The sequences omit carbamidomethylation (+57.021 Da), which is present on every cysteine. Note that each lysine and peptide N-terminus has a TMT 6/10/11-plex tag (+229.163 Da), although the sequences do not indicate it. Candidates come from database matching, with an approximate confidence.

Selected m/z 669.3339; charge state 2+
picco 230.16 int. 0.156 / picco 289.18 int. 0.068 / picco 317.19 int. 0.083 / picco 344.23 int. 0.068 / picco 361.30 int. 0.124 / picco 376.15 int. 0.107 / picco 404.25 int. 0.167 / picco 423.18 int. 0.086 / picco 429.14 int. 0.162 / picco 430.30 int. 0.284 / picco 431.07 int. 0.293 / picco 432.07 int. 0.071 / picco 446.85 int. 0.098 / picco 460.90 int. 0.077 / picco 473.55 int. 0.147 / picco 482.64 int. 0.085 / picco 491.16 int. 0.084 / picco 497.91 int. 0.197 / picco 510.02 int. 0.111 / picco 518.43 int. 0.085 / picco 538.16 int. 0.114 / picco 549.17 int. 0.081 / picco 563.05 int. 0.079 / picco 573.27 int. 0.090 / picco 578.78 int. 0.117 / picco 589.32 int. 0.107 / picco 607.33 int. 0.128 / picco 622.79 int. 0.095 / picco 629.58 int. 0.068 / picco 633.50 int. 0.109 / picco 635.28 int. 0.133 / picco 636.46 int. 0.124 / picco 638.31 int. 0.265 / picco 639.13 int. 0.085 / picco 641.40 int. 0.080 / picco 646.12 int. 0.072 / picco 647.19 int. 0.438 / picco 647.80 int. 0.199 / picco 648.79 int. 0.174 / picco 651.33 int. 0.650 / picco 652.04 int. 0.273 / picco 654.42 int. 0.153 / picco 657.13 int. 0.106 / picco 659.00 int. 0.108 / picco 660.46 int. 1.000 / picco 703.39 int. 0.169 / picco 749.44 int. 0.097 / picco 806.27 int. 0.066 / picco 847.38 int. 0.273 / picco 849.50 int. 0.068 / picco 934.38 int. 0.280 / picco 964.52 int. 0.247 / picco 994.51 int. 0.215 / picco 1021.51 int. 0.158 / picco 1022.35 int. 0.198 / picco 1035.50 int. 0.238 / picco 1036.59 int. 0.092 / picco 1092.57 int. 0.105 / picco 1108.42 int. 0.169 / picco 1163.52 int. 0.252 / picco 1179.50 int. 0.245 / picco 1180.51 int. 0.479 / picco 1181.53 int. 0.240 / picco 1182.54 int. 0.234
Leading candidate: SSSGSGGGGTAGAR
Confidence: very high, 99%
Elemental formula: C48[13C]4H89N18[15N]O22; Theoretical neutral mass: 1336.6534 Da; Backbone bonds with an ion: 10 of 13; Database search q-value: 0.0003; Protein match: CUE domain-containing protein 1 (CUEDC1, Q9NWM3); Residues: 8-21; Protein's organism: Homo sapiens
Fragment annotation: a1 = 289.18, b1 = 317.19, a2 = 376.15, b2 = 404.25, b3 = 491.16, y7 = 589.32, a5 = 607.33, b5 = 635.28, p-H2O(2+) = 660.46, y9 = 703.39, b7 = 749.44, b8 = 806.27, y11 = 847.38, y12 = 934.38, b10 = 964.52, y13 = 1021.51, b11 = 1035.50, b11 iso1 = 1036.59, b12 = 1092.57, b13 = 1163.52

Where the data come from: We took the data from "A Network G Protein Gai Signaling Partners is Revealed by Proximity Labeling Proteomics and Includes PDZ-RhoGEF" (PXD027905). Sample organism: Homo sapiens. Reduction with DTT, chloroacetamide alkylation, trypsin digestion, C18 desalting, TMT10plex labeling, pooled, high-pH reversed-phase fractionation into 8 fractions; nano-LC C18 50 cm, Orbitrap Fusion, multinotch SPS-MS3 quantitation. Proteins were digested with trypsin. The spectra come from Orbitrap Fusion, and fragmentation was by CID. Fragment m/z values are accurate only to about 0.5.